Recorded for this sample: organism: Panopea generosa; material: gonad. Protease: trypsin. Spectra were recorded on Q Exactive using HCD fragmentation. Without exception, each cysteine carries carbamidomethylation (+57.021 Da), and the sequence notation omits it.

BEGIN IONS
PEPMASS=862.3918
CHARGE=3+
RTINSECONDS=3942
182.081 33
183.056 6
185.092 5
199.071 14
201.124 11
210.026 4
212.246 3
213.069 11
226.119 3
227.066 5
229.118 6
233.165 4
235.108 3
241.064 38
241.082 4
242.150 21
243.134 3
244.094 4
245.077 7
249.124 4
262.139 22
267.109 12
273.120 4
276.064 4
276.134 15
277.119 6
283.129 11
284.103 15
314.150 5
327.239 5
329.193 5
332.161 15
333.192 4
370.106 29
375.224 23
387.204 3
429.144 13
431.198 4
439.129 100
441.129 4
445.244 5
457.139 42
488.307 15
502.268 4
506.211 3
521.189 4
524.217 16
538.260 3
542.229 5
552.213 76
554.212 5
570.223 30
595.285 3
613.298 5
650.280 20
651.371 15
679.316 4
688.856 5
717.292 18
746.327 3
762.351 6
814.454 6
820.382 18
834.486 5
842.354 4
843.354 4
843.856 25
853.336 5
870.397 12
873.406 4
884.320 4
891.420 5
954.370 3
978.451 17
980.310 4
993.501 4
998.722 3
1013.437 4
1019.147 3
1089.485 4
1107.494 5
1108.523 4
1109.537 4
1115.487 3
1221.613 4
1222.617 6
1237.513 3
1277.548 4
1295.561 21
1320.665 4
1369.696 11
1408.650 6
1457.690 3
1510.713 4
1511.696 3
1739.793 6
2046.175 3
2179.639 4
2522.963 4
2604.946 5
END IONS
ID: CPEAM[+15.9949]LQPSFLGMESAGLHETTY, 0.85
Modifications: oxidation on M5
Calculated mass: 2584.1284 Da
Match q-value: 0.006
Measured neutral mass: 2584.154 Da
Order not shown by the fragments: C1-Q7, P8-F10, G12-M13, G17-L18, H19-T21
Peak assignments:
- 182.08: y1
- 283.13: y2
- 650.28: y5
- 820.38: y7
- 870.40: y16 2+
- 873.41: y8-H2O
- 891.42: y8
- 978.45: y9
- 1089.49: y10-H2O
- 1107.49: y10
- 1277.55: y12-H2O
- 1295.56: y12
- 1408.65: y13
- 1739.79: y16